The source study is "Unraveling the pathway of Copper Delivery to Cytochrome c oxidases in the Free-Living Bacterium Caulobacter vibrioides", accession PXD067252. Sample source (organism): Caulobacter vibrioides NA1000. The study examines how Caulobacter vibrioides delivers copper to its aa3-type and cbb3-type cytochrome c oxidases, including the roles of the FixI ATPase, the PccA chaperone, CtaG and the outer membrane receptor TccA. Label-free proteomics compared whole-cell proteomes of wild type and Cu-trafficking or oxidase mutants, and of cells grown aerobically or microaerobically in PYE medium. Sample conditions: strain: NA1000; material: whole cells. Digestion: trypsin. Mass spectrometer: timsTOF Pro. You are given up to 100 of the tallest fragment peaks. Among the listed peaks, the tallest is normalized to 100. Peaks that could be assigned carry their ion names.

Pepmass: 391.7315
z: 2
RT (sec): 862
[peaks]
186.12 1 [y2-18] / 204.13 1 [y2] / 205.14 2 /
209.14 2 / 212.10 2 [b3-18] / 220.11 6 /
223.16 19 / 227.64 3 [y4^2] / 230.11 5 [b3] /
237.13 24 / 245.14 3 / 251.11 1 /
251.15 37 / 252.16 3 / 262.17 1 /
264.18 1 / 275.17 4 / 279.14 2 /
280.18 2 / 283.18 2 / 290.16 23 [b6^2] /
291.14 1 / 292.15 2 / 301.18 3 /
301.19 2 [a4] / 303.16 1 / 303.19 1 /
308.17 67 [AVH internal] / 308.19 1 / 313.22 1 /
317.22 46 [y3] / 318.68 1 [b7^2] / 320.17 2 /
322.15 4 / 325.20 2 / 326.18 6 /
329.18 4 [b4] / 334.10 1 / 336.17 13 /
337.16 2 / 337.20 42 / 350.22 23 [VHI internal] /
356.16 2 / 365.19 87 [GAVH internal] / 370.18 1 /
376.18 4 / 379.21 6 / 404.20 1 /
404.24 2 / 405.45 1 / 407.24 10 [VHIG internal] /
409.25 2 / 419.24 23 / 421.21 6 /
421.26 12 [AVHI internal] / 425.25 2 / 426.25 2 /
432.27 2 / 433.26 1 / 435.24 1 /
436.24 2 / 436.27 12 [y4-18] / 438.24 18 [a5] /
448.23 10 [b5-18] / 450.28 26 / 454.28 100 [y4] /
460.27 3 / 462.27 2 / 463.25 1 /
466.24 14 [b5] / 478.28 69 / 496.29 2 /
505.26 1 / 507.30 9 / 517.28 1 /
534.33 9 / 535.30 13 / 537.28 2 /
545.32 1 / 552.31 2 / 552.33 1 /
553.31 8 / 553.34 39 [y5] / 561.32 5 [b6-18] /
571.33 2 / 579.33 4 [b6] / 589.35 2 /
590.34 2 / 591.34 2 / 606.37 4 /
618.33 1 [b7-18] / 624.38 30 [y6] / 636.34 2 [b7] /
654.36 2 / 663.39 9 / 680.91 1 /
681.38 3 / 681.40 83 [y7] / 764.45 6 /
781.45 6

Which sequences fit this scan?
TGAVHIGK - 99%

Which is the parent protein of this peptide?
2,3,4,5-tetrahydropyridine-2,6-dicarboxylate N-succinyltransferase (dapD, Q9ABE7), residues 223 to 230.

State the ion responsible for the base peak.
mz=454.28; ion=y4; description=the last 4 residues (HIGK), charge 1+

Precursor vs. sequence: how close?
Calc. m/z 391.7296, error +4.9 ppm.